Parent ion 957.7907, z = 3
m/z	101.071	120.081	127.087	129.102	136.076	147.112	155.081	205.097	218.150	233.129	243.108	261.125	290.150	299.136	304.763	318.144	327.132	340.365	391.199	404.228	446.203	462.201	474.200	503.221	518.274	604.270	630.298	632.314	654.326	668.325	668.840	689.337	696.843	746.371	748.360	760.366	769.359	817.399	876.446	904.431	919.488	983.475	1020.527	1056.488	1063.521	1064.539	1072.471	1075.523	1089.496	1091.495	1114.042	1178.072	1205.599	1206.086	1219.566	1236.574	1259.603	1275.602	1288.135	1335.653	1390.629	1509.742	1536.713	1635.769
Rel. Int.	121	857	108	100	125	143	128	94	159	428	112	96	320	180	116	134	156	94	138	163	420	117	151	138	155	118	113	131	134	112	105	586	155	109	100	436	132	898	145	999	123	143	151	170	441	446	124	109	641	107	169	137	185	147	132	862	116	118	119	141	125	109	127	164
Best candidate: [Carbamyl]-TGPYGQIFRPDNFVFGQSGAGNNWAK
Confidence: leaning, 80%
Close rivals: anything else - doubtful, 20%
Interpreted peaks:
101.07	immonium Q
120.08	immonium F
127.09	int(GP-CO)
129.10	y1-H2O
136.08	immonium Y
147.11	y1
155.08	int(GP)
205.10	int(FG)
218.15	y2
233.13	int(PY-CO)
243.11	int(AGN)
261.13	int(PY)
299.14	b3
318.14	int(GPY)
327.13	int(PDN)
404.23	y3
446.20	int(PYGQ)
462.20	b4
474.20	int(PDNF)
518.27	y4
632.31	y5
668.33	y13²⁺
689.34	y6
760.37	b7
817.40	y8
904.43	y9
1056.49	b19²⁺
1063.52	b9
1072.47	y11-NH3
1089.50	y11
1205.60	y22²⁺
1219.57	y12-NH3
1236.57	y12
1275.60	b11
1335.65	y13
1536.71	b13
1635.77	b14

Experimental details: Digest: trypsin. The mass spectrometer used for acquisition was Q Exactive.